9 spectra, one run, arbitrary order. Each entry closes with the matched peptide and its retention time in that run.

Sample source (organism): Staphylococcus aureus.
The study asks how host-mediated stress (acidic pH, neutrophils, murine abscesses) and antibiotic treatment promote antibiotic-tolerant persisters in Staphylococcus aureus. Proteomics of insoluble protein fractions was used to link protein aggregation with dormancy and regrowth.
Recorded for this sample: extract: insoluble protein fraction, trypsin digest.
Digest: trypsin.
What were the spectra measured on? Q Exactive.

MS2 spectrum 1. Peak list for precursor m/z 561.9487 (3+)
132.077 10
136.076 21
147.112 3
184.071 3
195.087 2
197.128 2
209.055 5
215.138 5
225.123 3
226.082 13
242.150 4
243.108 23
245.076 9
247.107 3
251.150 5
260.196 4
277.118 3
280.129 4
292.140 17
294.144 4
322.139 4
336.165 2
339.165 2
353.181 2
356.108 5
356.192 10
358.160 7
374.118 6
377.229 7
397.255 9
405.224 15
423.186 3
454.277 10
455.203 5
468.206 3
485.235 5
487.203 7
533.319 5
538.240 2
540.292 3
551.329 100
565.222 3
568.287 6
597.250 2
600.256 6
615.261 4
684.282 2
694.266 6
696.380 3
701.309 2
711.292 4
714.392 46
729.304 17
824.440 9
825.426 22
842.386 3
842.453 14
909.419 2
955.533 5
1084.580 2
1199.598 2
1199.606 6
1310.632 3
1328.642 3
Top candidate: NQIEDELQYPGHIK
P(correct): 99%
Alternatives: none
Marked peaks:
132.077 10 none
136.076 21 immonium Y
147.112 3 y1
184.071 3 none
195.087 2 internal GH
197.128 2 none
209.055 5 none
215.138 5 none
225.123 3 none
226.082 13 b2-17
242.150 4 internal QI
243.108 23 b2
245.076 9 internal ED
247.107 3 none
251.150 5 internal HI
260.196 4 y2
277.118 3 none
280.129 4 none
292.140 17 internal PGH
294.144 4 none
322.139 4 none
336.165 2 none
339.165 2 b3-17
353.181 2 none
356.108 5 internal EDE-18
356.192 10 b3
358.160 7 internal IED
374.118 6 internal EDE
377.229 7 none
397.255 9 y3
405.224 15 internal PGHI
423.186 3 none
454.277 10 y4
455.203 5 internal YPGH
468.206 3 b4-17
485.235 5 b4
487.203 7 internal IEDE
533.319 5 none
538.240 2 none
540.292 3 none
551.329 100 y5
565.222 3 none
568.287 6 none
597.250 2 none
600.256 6 b5
615.261 4 none
684.282 2 none
694.266 6 none
696.380 3 none
701.309 2 a6
711.292 4 b6-18
714.392 46 y6
729.304 17 b6
824.440 9 none
825.426 22 y7-17
842.386 3 b7
842.453 14 y7
909.419 2 none
955.533 5 y8
1084.580 2 y9
1199.598 2 none
1199.606 6 y10
1310.632 3 y11-18
1328.642 3 y11
Retention time: 43.7 min

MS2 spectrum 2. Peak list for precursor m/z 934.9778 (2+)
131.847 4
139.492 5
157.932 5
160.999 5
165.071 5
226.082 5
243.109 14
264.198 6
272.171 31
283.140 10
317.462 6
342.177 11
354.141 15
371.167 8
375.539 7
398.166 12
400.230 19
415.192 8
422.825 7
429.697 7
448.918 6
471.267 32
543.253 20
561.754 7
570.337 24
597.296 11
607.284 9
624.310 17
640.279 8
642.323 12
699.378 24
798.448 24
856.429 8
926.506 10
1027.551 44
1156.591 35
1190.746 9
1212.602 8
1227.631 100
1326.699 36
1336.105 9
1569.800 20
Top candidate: ATQNQVAETQVEVAQPR
P(correct): 99%
Alternatives: none
Marked peaks:
131.847 4 none
139.492 5 none
157.932 5 none
160.999 5 none
165.071 5 none
226.082 5 none
243.109 14 internal QN
264.198 6 none
272.171 31 y2
283.140 10 b3-18
317.462 6 none
342.177 11 internal NQV
354.141 15 none
371.167 8 internal QNQ
375.539 7 none
398.166 12 b4-17
400.230 19 y3
415.192 8 b4
422.825 7 none
429.697 7 none
448.918 6 none
471.267 32 y4
543.253 20 b5
561.754 7 none
570.337 24 y5
597.296 11 none
607.284 9 none
624.310 17 b6-18
640.279 8 none
642.323 12 b6
699.378 24 y6
798.448 24 y7
856.429 8 none
926.506 10 y8
1027.551 44 y9
1156.591 35 y10
1190.746 9 none
1212.602 8 none
1227.631 100 y11
1326.699 36 y12
1336.105 9 none
1569.800 20 none
Retention time: 31.2 min

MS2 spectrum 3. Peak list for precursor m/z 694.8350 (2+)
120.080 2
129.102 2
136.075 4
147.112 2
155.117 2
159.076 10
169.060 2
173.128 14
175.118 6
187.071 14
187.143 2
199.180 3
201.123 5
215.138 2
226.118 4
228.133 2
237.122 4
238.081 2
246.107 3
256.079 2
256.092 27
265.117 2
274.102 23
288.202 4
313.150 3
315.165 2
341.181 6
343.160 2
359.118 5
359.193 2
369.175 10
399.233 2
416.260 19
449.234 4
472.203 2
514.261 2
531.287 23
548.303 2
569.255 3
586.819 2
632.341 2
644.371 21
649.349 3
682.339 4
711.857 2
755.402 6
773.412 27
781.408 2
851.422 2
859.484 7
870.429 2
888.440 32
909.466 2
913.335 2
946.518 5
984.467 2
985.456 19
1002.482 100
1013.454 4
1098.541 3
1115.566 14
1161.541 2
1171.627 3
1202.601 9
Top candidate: DASINDEIDQLR
P(correct): 99%
Alternatives: none
Marked peaks:
120.080 2 none
129.102 2 none
136.075 4 none
147.112 2 none
155.117 2 none
159.076 10 a2
169.060 2 b2-18
173.128 14 internal SI-28
175.118 6 y1
187.071 14 b2
187.143 2 none
199.180 3 none
201.123 5 internal SI
215.138 2 none
226.118 4 none
228.133 2 internal IN
237.122 4 none
238.081 2 none
246.107 3 a3
256.079 2 none
256.092 27 b3-18
265.117 2 none
274.102 23 b3
288.202 4 y2
313.150 3 none
315.165 2 internal SIN
341.181 6 none
343.160 2 internal IND
359.118 5 internal NDE
359.193 2 none
369.175 10 b4-18
399.233 2 y3-17
416.260 19 y3
449.234 4 none
472.203 2 internal INDE
514.261 2 y4-17
531.287 23 y4
548.303 2 none
569.255 3 none
586.819 2 none
632.341 2 none
644.371 21 y5
649.349 3 none
682.339 4 none
711.857 2 none
755.402 6 y6-18
773.412 27 y6
781.408 2 none
851.422 2 none
859.484 7 none
870.429 2 y7-18
888.440 32 y7
909.466 2 none
913.335 2 none
946.518 5 none
984.467 2 y8-18
985.456 19 y8-17
1002.482 100 y8
1013.454 4 none
1098.541 3 y9-17
1115.566 14 y9
1161.541 2 none
1171.627 3 none
1202.601 9 y10
Retention time: 48.1 min

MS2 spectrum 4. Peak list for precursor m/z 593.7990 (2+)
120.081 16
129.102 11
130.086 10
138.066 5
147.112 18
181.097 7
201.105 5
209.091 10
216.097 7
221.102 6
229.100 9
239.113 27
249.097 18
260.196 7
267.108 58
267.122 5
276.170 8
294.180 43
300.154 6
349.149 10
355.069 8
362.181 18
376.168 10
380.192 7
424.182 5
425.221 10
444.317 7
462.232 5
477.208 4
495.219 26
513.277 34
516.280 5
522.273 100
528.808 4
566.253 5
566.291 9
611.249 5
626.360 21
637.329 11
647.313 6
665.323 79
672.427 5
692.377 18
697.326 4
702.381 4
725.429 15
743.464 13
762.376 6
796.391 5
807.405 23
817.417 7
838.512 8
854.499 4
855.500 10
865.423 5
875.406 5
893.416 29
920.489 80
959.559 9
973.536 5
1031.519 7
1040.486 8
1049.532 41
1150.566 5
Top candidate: HELDVAPMFK
P(correct): 99%
Alternatives: none
Marked peaks:
120.081 16 immonium F
129.102 11 y1-18
130.086 10 y1-17
138.066 5 none
147.112 18 y1
181.097 7 none
201.105 5 internal PM-28
209.091 10 none
216.097 7 none
221.102 6 none
229.100 9 internal PM
239.113 27 a2
249.097 18 b2-18
260.196 7 none
267.108 58 b2
267.122 5 none
276.170 8 y2-18
294.180 43 y2
300.154 6 none
349.149 10 none
355.069 8 none
362.181 18 b3-18
376.168 10 internal PMF
380.192 7 b3
424.182 5 none
425.221 10 y3
444.317 7 none
462.232 5 none
477.208 4 b4-18
495.219 26 b4
513.277 34 none
516.280 5 none
522.273 100 y4
528.808 4 none
566.253 5 none
566.291 9 none
611.249 5 none
626.360 21 none
637.329 11 a6
647.313 6 b6-18
665.323 79 b6
672.427 5 none
692.377 18 y6
697.326 4 none
702.381 4 none
725.429 15 none
743.464 13 none
762.376 6 b7
796.391 5 none
807.405 23 y7
817.417 7 none
838.512 8 none
854.499 4 none
855.500 10 none
865.423 5 a8
875.406 5 b8-18
893.416 29 b8
920.489 80 y8
959.559 9 none
973.536 5 none
1031.519 7 y9-18
1040.486 8 b9
1049.532 41 y9
1150.566 5 none
Retention time: 46.0 min

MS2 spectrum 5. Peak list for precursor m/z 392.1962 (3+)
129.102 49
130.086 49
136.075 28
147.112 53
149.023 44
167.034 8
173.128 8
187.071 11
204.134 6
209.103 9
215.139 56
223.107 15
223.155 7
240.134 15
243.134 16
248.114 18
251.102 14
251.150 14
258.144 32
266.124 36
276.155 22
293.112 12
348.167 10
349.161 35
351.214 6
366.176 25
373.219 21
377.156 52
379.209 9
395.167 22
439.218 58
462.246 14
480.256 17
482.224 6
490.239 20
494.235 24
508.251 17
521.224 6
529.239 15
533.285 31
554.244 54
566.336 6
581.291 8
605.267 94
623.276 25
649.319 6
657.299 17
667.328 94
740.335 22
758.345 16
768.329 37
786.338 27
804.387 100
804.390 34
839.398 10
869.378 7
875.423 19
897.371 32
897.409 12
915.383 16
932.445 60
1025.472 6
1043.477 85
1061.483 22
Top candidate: LEGAHLDYEK
P(correct): 99%
Alternatives: none
Marked peaks:
129.102 49 y1-18
130.086 49 y1-17
136.075 28 immonium Y
147.112 53 y1
149.023 44 none
167.034 8 none
173.128 8 none
187.071 11 internal EG
204.134 6 none
209.103 9 internal AH
215.139 56 a2
223.107 15 none
223.155 7 internal HL-28
240.134 15 none
243.134 16 b2
248.114 18 none
251.102 14 none
251.150 14 internal HL
258.144 32 y2-18
266.124 36 internal GAH
276.155 22 y2
293.112 12 internal YE
348.167 10 none
349.161 35 none
351.214 6 none
366.176 25 internal HLD
373.219 21 none
377.156 52 none
379.209 9 internal GAHL
395.167 22 internal EGAH
439.218 58 y3
462.246 14 none
480.256 17 a5
482.224 6 none
490.239 20 b5-18
494.235 24 none
508.251 17 b5
521.224 6 internal LDYE
529.239 15 internal HLDY
533.285 31 none
554.244 54 y4
566.336 6 none
581.291 8 none
605.267 94 none
623.276 25 none
649.319 6 y5-18
657.299 17 none
667.328 94 y5
740.335 22 none
758.345 16 none
768.329 37 none
786.338 27 none
804.387 100 y6
804.390 34 none
839.398 10 none
869.378 7 none
875.423 19 y7
897.371 32 none
897.409 12 none
915.383 16 none
932.445 60 y8
1025.472 6 none
1043.477 85 y9-18
1061.483 22 y9
Retention time: 25.1 min

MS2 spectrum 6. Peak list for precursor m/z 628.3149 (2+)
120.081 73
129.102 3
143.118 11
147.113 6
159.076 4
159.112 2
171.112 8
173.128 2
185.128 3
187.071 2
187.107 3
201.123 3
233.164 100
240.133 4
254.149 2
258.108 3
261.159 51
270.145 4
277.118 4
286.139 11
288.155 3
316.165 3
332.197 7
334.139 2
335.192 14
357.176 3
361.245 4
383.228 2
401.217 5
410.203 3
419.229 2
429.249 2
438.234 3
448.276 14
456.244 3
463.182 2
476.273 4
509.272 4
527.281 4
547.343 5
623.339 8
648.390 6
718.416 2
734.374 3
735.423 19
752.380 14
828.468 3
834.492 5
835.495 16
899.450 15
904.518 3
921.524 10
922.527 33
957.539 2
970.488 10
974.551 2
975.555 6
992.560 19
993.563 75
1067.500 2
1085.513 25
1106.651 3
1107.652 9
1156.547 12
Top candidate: VADAFEFDTLK
P(correct): 99%
Alternatives: none
Marked peaks:
120.081 73 immonium F
129.102 3 y1-18
143.118 11 a2
147.113 6 y1
159.076 4 none
159.112 2 none
171.112 8 b2
173.128 2 none
185.128 3 none
187.071 2 none
187.107 3 none
201.123 3 none
233.164 100 none
240.133 4 none
254.149 2 none
258.108 3 internal ADA
261.159 51 none
270.145 4 none
277.118 4 none
286.139 11 b3
288.155 3 none
316.165 3 none
332.197 7 none
334.139 2 internal DAF
335.192 14 none
357.176 3 b4
361.245 4 y3
383.228 2 none
401.217 5 none
410.203 3 none
419.229 2 none
429.249 2 none
438.234 3 none
448.276 14 none
456.244 3 none
463.182 2 internal DAFE
476.273 4 y4
509.272 4 none
527.281 4 none
547.343 5 none
623.339 8 y5
648.390 6 none
718.416 2 none
734.374 3 y6-18
735.423 19 none
752.380 14 y6
828.468 3 none
834.492 5 none
835.495 16 none
899.450 15 y7
904.518 3 none
921.524 10 none
922.527 33 none
957.539 2 none
970.488 10 y8
974.551 2 none
975.555 6 none
992.560 19 none
993.563 75 none
1067.500 2 y9-18
1085.513 25 y9
1106.651 3 none
1107.652 9 none
1156.547 12 y10
Retention time: 55.6 min

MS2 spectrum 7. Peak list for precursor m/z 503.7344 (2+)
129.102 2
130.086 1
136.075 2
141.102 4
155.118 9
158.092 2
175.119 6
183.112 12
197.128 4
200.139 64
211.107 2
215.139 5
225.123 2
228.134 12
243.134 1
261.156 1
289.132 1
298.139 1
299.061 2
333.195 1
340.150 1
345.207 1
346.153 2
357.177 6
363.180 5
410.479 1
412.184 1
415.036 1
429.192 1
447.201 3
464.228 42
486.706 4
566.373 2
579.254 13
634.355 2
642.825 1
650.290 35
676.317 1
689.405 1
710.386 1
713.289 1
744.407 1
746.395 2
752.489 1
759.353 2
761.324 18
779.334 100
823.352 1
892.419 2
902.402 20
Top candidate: NIEADTGMR
P(correct): 99%
Alternatives: none
Marked peaks:
129.102 2 none
130.086 1 none
136.075 2 none
141.102 4 none
155.118 9 none
158.092 2 y1-17
175.119 6 y1
183.112 12 none
197.128 4 none
200.139 64 a2
211.107 2 b2-17
215.139 5 internal IE-28
225.123 2 internal IE-18
228.134 12 b2
243.134 1 internal IE
261.156 1 none
289.132 1 y2-17
298.139 1 none
299.061 2 none
333.195 1 none
340.150 1 b3-17
345.207 1 none
346.153 2 y3-17
357.177 6 b3
363.180 5 y3
410.479 1 none
412.184 1 none
415.036 1 none
429.192 1 none
447.201 3 y4-17
464.228 42 y4
486.706 4 none
566.373 2 none
579.254 13 y5
634.355 2 none
642.825 1 none
650.290 35 y6
676.317 1 none
689.405 1 none
710.386 1 none
713.289 1 none
744.407 1 none
746.395 2 none
752.489 1 none
759.353 2 none
761.324 18 y7-18
779.334 100 y7
823.352 1 none
892.419 2 y8
902.402 20 none
Retention time: 23.5 min

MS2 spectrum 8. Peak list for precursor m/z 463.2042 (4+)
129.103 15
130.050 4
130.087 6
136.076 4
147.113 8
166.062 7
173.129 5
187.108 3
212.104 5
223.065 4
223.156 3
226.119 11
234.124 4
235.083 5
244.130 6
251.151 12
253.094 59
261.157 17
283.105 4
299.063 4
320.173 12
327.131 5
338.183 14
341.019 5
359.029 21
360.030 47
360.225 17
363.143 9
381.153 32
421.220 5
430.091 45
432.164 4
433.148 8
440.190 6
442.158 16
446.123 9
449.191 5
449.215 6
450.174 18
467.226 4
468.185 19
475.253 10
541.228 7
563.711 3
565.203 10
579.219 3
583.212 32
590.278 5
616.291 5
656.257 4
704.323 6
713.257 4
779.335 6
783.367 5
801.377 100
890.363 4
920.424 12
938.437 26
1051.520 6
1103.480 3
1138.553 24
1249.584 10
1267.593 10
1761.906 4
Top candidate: DHQSDESIHPNDDVNK
P(correct): 99%
Alternatives: none
Marked peaks:
129.103 15 y1-18
130.050 4 none
130.087 6 y1-17
136.076 4 none
147.113 8 y1
166.062 7 none
173.129 5 none
187.108 3 none
212.104 5 internal PN
223.065 4 none
223.156 3 internal IH-28
226.119 11 none
234.124 4 none
235.083 5 b2-18
244.130 6 y2-17
251.151 12 internal IH
253.094 59 b2
261.157 17 y2
283.105 4 b5-18^2
299.063 4 none
320.173 12 internal SIH-18
327.131 5 internal PND
338.183 14 internal SIH
341.019 5 none
359.029 21 none
360.030 47 none
360.225 17 y3
363.143 9 b3-18
381.153 32 b3
421.220 5 none
430.091 45 none
432.164 4 none
433.148 8 none
440.190 6 a4
442.158 16 internal PNDD
446.123 9 none
449.191 5 none
449.215 6 none
450.174 18 b4-18
467.226 4 internal ESIH
468.185 19 b4
475.253 10 y4
541.228 7 internal PNDDV
563.711 3 none
565.203 10 b5-18
579.219 3 none
583.212 32 b5
590.278 5 y5
616.291 5 none
656.257 4 none
704.323 6 y6
713.257 4 none
779.335 6 none
783.367 5 y7-18
801.377 100 y7
890.363 4 none
920.424 12 y8-18
938.437 26 y8
1051.520 6 y9
1103.480 3 none
1138.553 24 y10
1249.584 10 y11-18
1267.593 10 y11
1761.906 4 none
Retention time: 16.8 min

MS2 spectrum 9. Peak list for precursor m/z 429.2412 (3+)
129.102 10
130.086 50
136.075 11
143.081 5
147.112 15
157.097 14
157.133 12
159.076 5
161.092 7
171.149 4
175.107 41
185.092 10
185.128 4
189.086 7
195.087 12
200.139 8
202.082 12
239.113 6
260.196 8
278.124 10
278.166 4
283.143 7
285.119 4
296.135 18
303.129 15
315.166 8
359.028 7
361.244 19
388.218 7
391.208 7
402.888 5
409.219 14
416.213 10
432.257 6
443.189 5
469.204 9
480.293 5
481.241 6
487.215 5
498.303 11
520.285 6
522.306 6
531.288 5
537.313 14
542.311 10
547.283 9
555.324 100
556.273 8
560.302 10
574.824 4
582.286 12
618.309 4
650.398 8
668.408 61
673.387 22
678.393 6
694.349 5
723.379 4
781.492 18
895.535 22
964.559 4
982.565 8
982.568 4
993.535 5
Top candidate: TTTSNLIGHTLK
P(correct): 99%
Alternatives: none
Marked peaks:
129.102 10 y1-18
130.086 50 y1-17
136.075 11 none
143.081 5 none
147.112 15 y1
157.097 14 none
157.133 12 none
159.076 5 none
161.092 7 internal TS-28
171.149 4 none
175.107 41 a2
185.092 10 b2-18
185.128 4 none
189.086 7 internal TS
195.087 12 internal GH
200.139 8 none
202.082 12 internal SN
239.113 6 internal HT
260.196 8 y2
278.124 10 internal GHT-18
278.166 4 y5^2
283.143 7 none
285.119 4 internal TSN-18
296.135 18 internal GHT
303.129 15 internal TSN
315.166 8 internal SNL
359.028 7 none
361.244 19 y3
388.218 7 none
391.208 7 none
402.888 5 none
409.219 14 internal IGHT
416.213 10 internal TSNL
432.257 6 none
443.189 5 none
469.204 9 none
480.293 5 y4-18
481.241 6 none
487.215 5 b5-18
498.303 11 y4
520.285 6 none
522.306 6 none
531.288 5 none
537.313 14 y5-18
542.311 10 y10^2
547.283 9 none
555.324 100 y5
556.273 8 none
560.302 10 none
574.824 4 none
582.286 12 none
618.309 4 b6
650.398 8 y6-18
668.408 61 y6
673.387 22 none
678.393 6 none
694.349 5 none
723.379 4 none
781.492 18 y7
895.535 22 y8
964.559 4 y9-18
982.565 8 none
982.568 4 y9
993.535 5 none
Retention time: 32.2 min